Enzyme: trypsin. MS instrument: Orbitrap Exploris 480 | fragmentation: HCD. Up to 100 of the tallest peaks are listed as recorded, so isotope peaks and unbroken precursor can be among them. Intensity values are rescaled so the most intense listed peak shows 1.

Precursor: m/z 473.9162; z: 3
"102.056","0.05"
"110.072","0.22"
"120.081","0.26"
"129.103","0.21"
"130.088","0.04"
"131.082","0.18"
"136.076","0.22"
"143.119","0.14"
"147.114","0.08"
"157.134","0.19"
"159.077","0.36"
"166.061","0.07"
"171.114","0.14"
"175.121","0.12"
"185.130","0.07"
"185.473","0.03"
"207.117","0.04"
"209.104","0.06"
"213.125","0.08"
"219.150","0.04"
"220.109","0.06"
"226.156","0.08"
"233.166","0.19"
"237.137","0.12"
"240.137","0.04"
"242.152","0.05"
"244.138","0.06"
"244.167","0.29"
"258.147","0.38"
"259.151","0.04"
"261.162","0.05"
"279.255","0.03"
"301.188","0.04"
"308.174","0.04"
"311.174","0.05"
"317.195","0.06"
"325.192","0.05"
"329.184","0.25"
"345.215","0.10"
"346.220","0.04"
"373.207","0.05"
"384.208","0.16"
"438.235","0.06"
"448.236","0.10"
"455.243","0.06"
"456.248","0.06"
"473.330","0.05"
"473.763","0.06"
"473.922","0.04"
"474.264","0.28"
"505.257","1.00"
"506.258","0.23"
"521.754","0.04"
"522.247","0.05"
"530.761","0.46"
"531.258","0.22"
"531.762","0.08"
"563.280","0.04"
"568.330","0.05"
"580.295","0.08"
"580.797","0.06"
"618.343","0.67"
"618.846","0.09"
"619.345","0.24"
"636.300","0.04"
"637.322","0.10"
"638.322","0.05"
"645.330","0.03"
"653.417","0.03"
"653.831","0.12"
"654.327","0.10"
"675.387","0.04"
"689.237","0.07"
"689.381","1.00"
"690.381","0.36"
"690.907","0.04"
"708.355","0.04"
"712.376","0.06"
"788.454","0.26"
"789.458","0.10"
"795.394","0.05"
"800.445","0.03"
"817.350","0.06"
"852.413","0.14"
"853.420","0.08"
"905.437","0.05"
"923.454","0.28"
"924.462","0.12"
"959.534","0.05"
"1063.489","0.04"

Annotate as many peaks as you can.
y10^2 at 530.761 | y2 at 244.167 | y9 at 923.454 | Imm-F at 120.081 | Imm-H at 110.072 | y10^2+i at 531.258 | Imm-Y at 136.076 | y1-H2O at 129.103 | a2 at 233.166 | int(FVH) at 384.208 | y8 at 852.413 | y12^2 at 653.831 | y9+i at 924.462 | y12^2+i at 654.327 | y5 at 637.322 | y3 at 345.215 | y8+i at 853.420 | y11^2 at 580.295 | y10^2+2i at 531.762 | y1 at 147.114 | y2-H2O at 226.156 | int(FVHA) at 455.243 | b7 at 712.376 | y11^2+i at 580.797 | y4-H2O at 456.248 | Imm-E at 102.056 | y10-NH3^2 at 522.247 | b2 at 261.162 | y7 at 795.394 | b5 at 568.330 | y9-H2O at 905.437 | y5+i at 638.322 | y10-H2O^2 at 521.754 | int(VHA) at 308.174 | y6 at 708.355 | y3+i at 346.220 | y1-NH3 at 130.088

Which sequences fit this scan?
LFVHAGSAYETPK - 0.99
Probably mixed in: SAVALGMAAR, charge 2, m/z 473.76; its peaks: b2 at 159.077 | y1 at 175.121 | b3 at 258.147 | y3 at 317.195 | b4 at 329.184 | y4 at 448.236 | y5 at 505.257 | y6 at 618.343 | y7 at 689.381 | y8 at 788.454